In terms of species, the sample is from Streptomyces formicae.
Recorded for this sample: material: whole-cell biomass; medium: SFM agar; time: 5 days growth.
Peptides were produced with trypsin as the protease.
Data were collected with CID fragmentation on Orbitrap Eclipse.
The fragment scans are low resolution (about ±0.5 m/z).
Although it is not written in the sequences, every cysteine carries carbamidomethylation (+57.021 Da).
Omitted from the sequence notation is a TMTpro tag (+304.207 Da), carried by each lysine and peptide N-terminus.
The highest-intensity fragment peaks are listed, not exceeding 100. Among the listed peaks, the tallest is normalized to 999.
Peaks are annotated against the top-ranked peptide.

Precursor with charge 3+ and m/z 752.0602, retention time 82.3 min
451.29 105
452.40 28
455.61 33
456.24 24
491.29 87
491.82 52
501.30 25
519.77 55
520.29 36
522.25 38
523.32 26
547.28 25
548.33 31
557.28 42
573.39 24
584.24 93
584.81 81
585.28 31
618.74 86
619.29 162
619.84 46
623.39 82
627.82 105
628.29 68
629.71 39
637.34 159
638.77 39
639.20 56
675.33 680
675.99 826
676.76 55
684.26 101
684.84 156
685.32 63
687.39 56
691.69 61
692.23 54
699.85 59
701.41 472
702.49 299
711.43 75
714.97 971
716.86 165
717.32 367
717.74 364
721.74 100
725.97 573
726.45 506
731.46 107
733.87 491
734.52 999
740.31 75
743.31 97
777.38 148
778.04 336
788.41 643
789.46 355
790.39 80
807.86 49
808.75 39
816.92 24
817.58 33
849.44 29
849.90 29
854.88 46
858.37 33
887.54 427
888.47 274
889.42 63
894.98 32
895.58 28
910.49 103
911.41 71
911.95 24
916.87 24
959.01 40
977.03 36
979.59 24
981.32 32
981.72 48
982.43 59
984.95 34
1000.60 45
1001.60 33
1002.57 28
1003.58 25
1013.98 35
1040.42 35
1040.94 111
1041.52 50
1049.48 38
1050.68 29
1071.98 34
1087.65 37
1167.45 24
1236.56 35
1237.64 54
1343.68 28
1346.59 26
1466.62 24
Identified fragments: 547.28 -> y4, 701.41 -> y6 +PG, 788.41 -> y7 +S, 887.54 -> y8 +V, 1000.60 -> y9 +I, 1087.65 -> y10 +S, 637.34 -> y12^2 +GE, 740.31 -> b4, 910.49 -> b6 +GI, 491.29 -> b7^2 +A, 627.82 -> b10^2 +GES, 684.84 -> b11^2 +I, 733.87 -> b12^2 +V, 1040.94 -> b18^2, 618.74 -> b10-H2O^2, 675.33 -> b11-H2O^2, 584.24 -> b9^2 or a2, 777.38 -> b13^2 or y16-H2O^2, 789.46 -> y7 isotope, 888.47 -> y8 isotope, 911.41 -> b6 isotope, 1001.60 -> y9 isotope
Ranking:
  FCAGGIAGESIVSPGCVIR [99%]
Theoretical neutral mass: 2253.1570 Da
Precursor error: +0.8 ppm
Share of listed intensity explained: 35%
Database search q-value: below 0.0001
Protein: Glucose-1-phosphate adenylyltransferase (glgC, A0A291QLJ4)
Stretches of unproven order: F1-G4, G5-I6, G8-E9, P14-G15, C16-I18